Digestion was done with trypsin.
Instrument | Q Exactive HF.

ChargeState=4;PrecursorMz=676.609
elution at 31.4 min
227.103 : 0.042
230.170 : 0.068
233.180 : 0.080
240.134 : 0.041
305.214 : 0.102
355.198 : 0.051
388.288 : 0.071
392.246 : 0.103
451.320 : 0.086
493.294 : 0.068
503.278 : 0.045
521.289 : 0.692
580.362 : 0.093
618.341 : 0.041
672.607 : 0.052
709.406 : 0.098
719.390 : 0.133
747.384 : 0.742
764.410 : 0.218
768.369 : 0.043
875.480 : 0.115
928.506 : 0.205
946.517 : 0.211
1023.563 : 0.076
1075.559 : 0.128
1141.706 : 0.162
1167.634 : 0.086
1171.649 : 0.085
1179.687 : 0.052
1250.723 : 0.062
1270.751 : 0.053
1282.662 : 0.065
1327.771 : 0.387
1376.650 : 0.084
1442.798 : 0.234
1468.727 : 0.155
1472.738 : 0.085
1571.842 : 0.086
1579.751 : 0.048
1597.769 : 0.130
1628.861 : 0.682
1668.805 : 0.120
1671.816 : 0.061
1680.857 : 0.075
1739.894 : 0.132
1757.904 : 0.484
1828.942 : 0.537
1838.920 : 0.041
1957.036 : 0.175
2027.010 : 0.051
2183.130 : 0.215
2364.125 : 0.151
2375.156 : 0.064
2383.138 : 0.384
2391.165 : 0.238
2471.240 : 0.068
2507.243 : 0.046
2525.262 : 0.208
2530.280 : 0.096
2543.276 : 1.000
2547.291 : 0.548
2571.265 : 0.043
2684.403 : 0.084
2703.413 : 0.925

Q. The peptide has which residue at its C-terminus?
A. K (lysine).

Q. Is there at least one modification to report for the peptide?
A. Yes (a TMTpro tag on K5, a TMTpro tag on K13 and a TMTpro tag on K16).

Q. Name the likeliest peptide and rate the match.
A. SEPEK(tmtpro)AEGEDGEK(tmtpro)EEK(tmtpro), 99%

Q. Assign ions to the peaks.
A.
  305.214 whole tag
  451.320 y1
  580.362 y2
  709.406 y3
  875.480 b5
  928.506 b6-18
  946.517 b6
  1075.559 b7
  1141.706 y4
  1270.751 y5
  1327.771 y6
  1376.650 b10
  1442.798 y7
  1571.842 y8
  1628.861 y9
  1739.894 y10-18
  1757.904 y10
  1828.942 y11
  2703.413 p

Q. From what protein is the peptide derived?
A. Ryanodine receptor 2 (Ryr2, B0LPN4), residues 4424 to 4439; the same sequence is also encoded elsewhere (other genes: 2).

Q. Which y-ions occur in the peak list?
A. y1, y2, y3, y4, y5, y6, y7, y8, y9, y10 and y11.

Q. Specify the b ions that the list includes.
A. b5, b6, b7 and b10.